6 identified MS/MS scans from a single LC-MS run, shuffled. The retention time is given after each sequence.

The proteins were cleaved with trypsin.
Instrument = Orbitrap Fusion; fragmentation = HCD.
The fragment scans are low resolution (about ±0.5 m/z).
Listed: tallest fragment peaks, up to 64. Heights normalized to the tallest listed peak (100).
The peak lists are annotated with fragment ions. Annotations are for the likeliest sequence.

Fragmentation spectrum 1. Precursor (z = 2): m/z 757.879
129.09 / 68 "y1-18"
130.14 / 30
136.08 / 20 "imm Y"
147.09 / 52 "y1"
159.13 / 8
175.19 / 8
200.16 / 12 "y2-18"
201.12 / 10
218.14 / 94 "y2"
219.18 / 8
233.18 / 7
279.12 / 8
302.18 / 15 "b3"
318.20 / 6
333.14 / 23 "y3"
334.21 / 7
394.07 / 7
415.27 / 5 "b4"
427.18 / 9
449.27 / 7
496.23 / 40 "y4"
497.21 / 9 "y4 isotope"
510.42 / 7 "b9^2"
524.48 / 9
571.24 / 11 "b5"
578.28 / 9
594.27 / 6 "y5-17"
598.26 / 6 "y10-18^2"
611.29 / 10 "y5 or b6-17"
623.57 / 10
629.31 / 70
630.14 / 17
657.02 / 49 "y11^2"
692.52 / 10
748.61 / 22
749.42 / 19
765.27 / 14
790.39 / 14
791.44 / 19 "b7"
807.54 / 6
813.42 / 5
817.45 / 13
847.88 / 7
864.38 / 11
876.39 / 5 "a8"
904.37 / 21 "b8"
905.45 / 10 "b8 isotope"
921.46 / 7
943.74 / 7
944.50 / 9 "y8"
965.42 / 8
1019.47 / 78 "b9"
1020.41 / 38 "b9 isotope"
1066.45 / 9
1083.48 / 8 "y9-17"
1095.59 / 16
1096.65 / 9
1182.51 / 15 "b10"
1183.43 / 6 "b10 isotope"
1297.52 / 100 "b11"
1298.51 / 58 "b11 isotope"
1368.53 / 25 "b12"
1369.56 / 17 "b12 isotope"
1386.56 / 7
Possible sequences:
  SDVLRGYLDYDAK | 99%
RT: 44.7 min

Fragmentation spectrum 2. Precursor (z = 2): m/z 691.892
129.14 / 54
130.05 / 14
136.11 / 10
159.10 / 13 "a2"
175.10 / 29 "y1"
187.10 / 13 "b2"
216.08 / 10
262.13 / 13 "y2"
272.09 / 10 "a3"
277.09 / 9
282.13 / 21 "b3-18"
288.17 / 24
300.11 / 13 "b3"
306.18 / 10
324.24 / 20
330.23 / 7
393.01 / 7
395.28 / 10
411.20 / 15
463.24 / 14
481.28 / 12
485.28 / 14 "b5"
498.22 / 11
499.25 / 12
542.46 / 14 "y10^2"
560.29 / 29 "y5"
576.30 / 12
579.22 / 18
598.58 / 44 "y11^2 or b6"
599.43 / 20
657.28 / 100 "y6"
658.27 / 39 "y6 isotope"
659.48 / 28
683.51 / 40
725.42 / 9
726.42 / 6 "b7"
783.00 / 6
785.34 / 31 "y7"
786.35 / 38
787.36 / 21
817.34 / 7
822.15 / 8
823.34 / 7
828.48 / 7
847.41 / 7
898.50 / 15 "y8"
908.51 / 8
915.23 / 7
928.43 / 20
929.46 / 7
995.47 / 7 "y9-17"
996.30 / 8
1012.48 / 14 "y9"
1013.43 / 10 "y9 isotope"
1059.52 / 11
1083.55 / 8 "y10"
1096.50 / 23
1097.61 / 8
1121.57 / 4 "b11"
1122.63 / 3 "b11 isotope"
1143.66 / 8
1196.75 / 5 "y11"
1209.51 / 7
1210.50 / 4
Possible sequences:
  VSLANLKPSPNSR | 99%
RT: 21.7 min

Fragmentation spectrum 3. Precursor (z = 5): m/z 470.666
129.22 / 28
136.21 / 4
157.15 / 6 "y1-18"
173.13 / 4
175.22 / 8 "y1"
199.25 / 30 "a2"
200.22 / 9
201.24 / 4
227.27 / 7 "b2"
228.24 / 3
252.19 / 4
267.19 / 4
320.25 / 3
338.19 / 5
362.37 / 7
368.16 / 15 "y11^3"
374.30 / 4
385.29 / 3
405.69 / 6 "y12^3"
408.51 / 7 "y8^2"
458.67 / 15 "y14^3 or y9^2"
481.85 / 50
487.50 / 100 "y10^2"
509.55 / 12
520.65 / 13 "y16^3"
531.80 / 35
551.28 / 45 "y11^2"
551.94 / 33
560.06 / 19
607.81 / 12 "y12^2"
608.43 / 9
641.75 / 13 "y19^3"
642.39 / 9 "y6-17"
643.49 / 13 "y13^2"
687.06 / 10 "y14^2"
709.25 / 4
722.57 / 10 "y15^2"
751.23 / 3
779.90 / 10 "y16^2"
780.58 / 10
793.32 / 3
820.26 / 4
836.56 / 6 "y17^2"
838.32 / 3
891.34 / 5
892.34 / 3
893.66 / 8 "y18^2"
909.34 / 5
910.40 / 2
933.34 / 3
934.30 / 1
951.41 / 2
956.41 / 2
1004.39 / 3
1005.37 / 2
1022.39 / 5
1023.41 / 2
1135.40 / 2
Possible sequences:
  LLAEHNLDASAIKGTGVGGRLTR | 99%
RT: 31.9 min

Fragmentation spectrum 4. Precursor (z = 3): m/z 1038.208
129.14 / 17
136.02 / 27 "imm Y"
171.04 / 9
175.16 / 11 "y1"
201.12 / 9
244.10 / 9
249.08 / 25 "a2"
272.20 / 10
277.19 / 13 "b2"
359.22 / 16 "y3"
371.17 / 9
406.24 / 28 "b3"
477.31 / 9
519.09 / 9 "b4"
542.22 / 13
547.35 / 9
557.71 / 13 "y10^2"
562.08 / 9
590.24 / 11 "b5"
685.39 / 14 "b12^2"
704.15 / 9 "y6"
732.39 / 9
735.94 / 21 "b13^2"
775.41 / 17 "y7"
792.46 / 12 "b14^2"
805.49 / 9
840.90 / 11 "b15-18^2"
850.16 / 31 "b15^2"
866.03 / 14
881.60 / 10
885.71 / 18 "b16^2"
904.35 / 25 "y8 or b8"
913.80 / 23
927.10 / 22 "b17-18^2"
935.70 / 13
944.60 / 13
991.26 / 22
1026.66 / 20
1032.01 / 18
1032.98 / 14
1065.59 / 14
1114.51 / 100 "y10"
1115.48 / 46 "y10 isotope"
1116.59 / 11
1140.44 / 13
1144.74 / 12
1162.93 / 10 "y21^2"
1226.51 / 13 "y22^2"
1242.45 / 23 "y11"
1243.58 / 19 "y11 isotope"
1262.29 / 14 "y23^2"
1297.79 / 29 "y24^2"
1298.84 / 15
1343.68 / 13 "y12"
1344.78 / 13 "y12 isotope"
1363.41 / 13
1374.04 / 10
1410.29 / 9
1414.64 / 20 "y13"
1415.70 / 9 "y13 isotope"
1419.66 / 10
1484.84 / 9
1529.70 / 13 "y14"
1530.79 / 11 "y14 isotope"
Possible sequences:
  YLELAAQDKSIHTIDATQPLEAVMDAIR | 99%
RT: 92.1 min

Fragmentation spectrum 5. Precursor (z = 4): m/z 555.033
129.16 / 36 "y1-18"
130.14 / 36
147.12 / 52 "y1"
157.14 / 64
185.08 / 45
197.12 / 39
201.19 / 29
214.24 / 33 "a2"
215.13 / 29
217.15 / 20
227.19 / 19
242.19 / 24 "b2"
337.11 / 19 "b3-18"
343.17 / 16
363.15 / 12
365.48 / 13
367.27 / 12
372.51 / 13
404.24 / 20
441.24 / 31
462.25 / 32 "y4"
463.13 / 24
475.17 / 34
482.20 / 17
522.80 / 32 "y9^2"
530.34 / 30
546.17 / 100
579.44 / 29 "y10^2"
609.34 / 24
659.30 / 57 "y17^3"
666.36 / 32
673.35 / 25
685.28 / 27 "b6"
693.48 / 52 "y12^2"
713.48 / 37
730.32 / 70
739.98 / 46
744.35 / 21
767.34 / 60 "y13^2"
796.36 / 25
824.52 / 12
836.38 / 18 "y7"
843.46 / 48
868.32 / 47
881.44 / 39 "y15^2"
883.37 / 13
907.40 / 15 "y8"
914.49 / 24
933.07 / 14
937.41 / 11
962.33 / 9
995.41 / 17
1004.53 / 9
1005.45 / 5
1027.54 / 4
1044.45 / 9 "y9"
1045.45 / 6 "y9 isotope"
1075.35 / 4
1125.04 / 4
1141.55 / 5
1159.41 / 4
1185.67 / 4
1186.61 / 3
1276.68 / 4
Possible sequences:
  QLLTDNM[Oxidation]DILHAMKDALMK | 98%
RT: 78.4 min

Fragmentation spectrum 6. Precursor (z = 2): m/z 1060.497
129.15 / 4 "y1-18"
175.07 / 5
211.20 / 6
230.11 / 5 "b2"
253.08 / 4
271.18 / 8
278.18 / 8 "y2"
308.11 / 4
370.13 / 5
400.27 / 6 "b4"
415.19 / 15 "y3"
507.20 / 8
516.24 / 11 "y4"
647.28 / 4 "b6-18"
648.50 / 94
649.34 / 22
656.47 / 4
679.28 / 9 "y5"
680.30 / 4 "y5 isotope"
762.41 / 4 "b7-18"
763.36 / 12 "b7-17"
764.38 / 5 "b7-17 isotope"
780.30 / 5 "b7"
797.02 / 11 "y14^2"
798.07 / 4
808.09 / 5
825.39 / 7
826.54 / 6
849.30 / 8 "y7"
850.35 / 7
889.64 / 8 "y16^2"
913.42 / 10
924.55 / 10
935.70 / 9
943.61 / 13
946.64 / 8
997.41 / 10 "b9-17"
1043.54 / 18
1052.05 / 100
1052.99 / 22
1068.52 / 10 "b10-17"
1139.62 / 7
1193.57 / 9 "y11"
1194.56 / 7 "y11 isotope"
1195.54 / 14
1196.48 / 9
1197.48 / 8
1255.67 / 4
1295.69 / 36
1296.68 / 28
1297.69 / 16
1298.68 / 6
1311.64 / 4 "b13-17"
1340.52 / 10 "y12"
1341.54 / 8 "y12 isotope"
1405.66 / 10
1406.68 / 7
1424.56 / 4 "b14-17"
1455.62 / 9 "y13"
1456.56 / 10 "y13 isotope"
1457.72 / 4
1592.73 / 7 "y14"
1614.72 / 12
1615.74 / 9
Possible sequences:
  QTLGQHDFSAGEGLYTHMK | 99%
RT: 33.2 min